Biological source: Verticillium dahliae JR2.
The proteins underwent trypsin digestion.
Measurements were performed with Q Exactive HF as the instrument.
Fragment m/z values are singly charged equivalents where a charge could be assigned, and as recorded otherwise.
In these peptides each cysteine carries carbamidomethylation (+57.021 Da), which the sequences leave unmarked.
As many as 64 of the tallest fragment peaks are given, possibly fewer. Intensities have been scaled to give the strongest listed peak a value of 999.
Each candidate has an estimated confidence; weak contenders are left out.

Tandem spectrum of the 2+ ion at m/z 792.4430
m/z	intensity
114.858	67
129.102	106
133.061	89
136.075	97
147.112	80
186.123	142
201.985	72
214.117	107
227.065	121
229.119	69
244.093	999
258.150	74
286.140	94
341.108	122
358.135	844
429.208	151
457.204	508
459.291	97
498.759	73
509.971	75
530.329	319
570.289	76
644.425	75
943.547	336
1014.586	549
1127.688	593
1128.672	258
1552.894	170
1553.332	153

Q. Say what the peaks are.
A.
b(2) 244.09
b(3) 358.14
y(11) 1127.69
y(10) 1014.59
b(4) 457.20
y(9) 943.55
y(5) 530.33
a(4) 429.21
int. NV-CO 186.12
b(3)-NH3 341.11
b(2)-NH3 227.07
int. NV 214.12
y(1)-H2O 129.10
y(4) 459.29
y(1) 147.11
b(5) 570.29

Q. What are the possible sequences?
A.
1) DQNVLATQAIANVVK (confidence 99%)